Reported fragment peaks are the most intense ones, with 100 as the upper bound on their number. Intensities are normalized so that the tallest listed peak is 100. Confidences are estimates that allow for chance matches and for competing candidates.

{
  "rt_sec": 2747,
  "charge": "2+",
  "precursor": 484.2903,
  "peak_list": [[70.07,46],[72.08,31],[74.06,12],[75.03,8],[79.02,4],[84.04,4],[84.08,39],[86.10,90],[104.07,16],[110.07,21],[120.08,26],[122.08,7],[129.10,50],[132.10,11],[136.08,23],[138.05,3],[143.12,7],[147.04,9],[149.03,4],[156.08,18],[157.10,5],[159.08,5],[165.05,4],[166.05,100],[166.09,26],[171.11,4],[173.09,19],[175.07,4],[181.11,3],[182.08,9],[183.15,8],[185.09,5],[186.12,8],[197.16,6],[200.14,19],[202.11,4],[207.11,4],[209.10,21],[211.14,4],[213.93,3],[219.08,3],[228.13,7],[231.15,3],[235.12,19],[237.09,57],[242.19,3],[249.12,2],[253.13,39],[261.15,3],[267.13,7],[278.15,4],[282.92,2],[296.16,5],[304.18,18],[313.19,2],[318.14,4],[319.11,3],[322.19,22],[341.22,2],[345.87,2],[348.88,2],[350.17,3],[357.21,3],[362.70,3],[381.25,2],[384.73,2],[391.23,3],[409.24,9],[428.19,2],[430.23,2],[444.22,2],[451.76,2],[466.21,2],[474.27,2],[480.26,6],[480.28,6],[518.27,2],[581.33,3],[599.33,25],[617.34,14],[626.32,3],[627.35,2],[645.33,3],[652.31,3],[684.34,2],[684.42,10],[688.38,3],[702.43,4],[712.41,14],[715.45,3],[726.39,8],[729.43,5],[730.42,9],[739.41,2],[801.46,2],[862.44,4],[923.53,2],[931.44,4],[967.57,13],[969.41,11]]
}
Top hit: KIFVGGIPH [fairly high]
Calculated monoisotopic mass: 966.5651 Da
Precursor error: +1.0 ppm
Protein: DAZ-associated protein 1 (DAZAP1, Q96EP5)
Position in protein: 114-122
Protein's organism: Homo sapiens
Order not fixed by the main ion series: K1-I2, F3-V4, G5-I7
Identified fragments:
- y1, 156.08
- y2, 253.13
- y5, 480.26
- y7, 726.39
- b2, 242.19
- b7, 715.45
- y2-H2O, 235.12
- prec, 967.57
- GGI internal, 228.13
- Imm-P, 70.07
- Imm-V, 72.08
- Imm-K-NH3, 84.08
- Imm-L/I, 86.10
- Imm-H, 110.07
- Imm-F, 120.08

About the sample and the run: Species listed for the study: Homo sapiens and Human immunodeficiency virus 1. Sample conditions: strain: CD4.221-C*12:02; material: B lymphoblastoid cells; treatment: HIV-1 NL4-3 infection; genotype: virus wild type; time: 3 days post infection; extract: HLA class I peptides (W6/32 immunoprecipitation); fraction: odd fraction pool. Take into account that no protease digestion was applied to these peptides. For these measurements the instrument was Q Exactive HF.